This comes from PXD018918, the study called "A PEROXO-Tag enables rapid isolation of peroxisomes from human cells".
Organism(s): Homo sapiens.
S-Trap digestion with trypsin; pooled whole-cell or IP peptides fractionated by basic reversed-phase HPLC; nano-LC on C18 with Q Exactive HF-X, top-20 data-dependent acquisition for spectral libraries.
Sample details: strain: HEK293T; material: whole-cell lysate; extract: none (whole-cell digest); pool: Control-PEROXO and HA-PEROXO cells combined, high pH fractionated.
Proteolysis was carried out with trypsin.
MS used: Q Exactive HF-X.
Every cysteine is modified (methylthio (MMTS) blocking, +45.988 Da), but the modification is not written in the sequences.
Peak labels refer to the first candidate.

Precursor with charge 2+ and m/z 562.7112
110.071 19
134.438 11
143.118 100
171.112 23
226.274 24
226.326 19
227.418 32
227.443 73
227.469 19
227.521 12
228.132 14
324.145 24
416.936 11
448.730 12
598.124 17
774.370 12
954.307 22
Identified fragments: 598.124 [y5]; 954.307 [y8 +GIW]; 171.112 [b2 +AV]; 228.132 [b3 +G]; 143.118 [a2]; 324.145 [internal WH]; 110.071 [imm(H)]
Possible identities:
1. AVGIWHCGSC 0.75
2. something else 0.25
Observed mass: 1123.408 Da